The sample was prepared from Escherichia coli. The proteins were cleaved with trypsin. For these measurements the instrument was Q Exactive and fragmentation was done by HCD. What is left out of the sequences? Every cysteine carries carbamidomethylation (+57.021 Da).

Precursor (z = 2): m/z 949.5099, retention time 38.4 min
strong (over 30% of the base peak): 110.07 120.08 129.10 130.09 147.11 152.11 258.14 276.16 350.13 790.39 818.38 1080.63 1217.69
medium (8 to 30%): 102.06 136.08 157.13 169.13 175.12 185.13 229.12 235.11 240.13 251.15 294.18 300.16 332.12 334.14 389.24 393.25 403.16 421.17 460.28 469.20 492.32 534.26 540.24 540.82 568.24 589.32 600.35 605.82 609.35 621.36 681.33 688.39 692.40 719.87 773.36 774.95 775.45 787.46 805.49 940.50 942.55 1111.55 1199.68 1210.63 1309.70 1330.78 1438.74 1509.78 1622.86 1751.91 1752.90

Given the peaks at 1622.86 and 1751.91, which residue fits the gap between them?
Measured gap 129.05 versus residue mass 129.04: a match to glutamate (E).

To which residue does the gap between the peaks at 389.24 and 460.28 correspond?
It works out to 71.04, which fits alanine (A) (residue mass 71.04).

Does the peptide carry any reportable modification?
Yes. What should be reported: crotonylation on K9.

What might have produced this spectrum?
FSDFALHPK(+68.03)VVEALEK, probability 98%

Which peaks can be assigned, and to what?
E immonium 102.06, H immonium 110.07, F immonium 120.08, y(1)-H2O 129.10, y(1)-NH3 130.09, y(1) 147.11, AL-CO internal 157.13, AL internal 185.13, VE internal 229.12, b(2) 235.11, LH internal 251.15, y(2)-H2O 258.14, y(2) 276.16, PK(+68.03) internal 294.18, VEA internal 300.16, b(3)-H2O 332.12, DFA internal 334.14, b(3) 350.13, y(3) 389.24, PK(+68.03)V internal 393.25, SDFA internal 421.17, y(4) 460.28, PK(+68.03)VV internal 492.32, a(5) 540.24, y(9)++ 540.82, b(5) 568.24, y(5) 589.32, y(10)-H2O++ 600.35, b(10)++ 605.82, y(10)++ 609.35, PK(+68.03)VVE internal 621.36, b(6) 681.33, y(6) 688.39, y(12)-H2O++ 692.40, b(12)++ 719.87, y(13)++ 774.95, y(13)++ isotope 775.45, y(7) 787.46, a(7) 790.39, b(7) 818.38, prec-H2O++ 940.50, y(9) 1080.63, b(9) 1111.55, y(10)-H2O 1199.68, b(10) 1210.63, y(10) 1217.69, b(11) 1309.70, y(11) 1330.78, b(12) 1438.74, b(13) 1509.78, b(14) 1622.86, b(15) 1751.91, b(15) isotope 1752.90

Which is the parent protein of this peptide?
ATP-dependent RNA helicase RhlB (rhlB, Q8XAT4), residues 11 to 26.

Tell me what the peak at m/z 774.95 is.
The ion y(13)++ gives the peak at m/z 774.95; it corresponds to the last 13 residues (FALHPKVVEALEK), charge 2+.

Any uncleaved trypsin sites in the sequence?
The peptide contains none.